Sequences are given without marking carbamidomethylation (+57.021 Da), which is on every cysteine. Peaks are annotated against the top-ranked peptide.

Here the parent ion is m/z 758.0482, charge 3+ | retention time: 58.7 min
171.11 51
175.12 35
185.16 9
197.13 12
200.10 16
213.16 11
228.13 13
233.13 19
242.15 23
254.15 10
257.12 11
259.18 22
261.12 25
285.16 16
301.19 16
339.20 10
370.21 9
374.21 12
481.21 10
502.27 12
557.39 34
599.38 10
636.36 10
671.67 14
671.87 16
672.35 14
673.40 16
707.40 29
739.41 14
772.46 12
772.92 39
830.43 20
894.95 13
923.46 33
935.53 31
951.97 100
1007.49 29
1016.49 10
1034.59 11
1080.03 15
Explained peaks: b2 (171.11), y1 (175.12), internal AQ (200.10), b3 (242.15), internal GAQ (257.12), b4 (370.21), y4 (557.39), y11²⁺ (636.36), y12²⁺ (671.87), y13²⁺ (707.40), y14²⁺ (772.92), y15²⁺ (830.43), y16²⁺ (894.95), y17²⁺ (923.46), y18²⁺ (951.97), y19-NH3²⁺ (1007.49), y21²⁺ (1080.03)
Peptide call: LGAQGGEDMAAASQEAIDLLRR - 99%
Elemental formula: C93H158N30O34S
Error: -2.2 ppm
Share of listed intensity explained: 60%
Bonds covered: 13 of 21
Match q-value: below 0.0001
Protein match: FxSxx-COOH system tetratricopeptide repeat protein (fxsT, A0ABY6I2X8)
Protein's organism: Streptomyces peucetius

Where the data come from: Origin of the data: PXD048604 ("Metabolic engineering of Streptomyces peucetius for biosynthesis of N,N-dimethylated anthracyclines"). Organism of origin: Streptomyces peucetius subsp. caesius. The digest was prepared with trypsin. The peptide ions were fragmented by HCD; the mass spectrometer was Q Exactive HF.